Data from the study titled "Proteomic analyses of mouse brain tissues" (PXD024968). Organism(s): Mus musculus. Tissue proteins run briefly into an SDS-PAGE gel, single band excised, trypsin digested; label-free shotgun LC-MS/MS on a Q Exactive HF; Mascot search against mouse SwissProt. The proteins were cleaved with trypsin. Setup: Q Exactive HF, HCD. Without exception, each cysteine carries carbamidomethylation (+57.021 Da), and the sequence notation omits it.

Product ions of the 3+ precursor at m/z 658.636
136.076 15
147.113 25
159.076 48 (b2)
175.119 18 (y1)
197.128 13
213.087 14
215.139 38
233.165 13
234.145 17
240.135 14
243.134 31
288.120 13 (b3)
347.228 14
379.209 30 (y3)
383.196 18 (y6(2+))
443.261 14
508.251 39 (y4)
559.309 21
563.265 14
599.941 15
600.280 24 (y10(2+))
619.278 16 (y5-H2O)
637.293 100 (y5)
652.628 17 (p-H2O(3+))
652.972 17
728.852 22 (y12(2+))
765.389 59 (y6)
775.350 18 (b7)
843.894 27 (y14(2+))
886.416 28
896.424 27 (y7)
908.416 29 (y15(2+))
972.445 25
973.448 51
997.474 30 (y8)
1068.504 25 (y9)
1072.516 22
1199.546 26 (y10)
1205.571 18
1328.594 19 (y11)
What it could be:
* SAETEKEMATMKEEFGR | confident, 99%
Molecular formula: C81H132N22O31S2; Matched intensity: 59%; Protein match: Myosin-7 (Myh7, Q91Z83); Protein positions: 842-858; Measured neutral mass: 1972.886 Da; Residues whose order the peaks leave open: S1-A2, T4-E5, F15-G16